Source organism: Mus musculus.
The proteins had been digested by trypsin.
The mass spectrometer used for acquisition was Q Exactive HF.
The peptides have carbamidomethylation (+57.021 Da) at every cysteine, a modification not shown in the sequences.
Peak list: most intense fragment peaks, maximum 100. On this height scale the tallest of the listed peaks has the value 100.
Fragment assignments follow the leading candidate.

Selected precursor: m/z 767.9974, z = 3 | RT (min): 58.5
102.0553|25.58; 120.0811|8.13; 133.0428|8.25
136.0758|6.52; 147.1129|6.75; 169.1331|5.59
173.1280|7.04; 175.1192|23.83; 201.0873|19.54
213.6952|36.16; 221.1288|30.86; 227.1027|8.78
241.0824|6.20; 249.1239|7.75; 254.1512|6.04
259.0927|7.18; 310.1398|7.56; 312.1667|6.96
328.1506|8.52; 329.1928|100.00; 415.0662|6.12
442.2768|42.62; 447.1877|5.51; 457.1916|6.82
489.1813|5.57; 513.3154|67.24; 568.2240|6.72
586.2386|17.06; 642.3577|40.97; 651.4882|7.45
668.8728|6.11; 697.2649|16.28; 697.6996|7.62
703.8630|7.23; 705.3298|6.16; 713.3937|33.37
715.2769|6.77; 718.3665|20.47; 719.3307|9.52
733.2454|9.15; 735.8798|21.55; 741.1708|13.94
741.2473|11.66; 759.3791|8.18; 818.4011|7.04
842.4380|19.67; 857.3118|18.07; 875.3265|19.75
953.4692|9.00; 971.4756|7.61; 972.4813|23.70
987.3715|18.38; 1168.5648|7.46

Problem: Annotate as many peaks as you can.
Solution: immonium E 102.06, immonium F 120.08, immonium C(cam) 133.04, immonium Y 136.08, y1 175.12, int(EA) 201.09, a2 221.13, int(PE) 227.10, int(EE-H2O) 241.08, b2 249.12, int(EE) 259.09, int(PET-H2O) 310.14, y3-NH3 312.17, int(PET) 328.15, y3 329.19, y4 442.28, b4-H2O 447.19, int(PETE) 457.19, int(ETEE) 489.18, y5 513.32, int(PETEE) 586.24, y6 642.36, y13-H2O++ 705.33, y7 713.39, int(PETEEE) 715.28, y8 842.44, b7-H2O 857.31, b7 875.33, y9-H2O 953.47, y9 971.48

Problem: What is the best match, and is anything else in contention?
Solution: TFSECSYPETEEEAEALPGR
Confidence: confident

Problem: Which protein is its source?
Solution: DENN domain-containing protein 2B (Dennd2b, Q924W7), residues 228 to 247.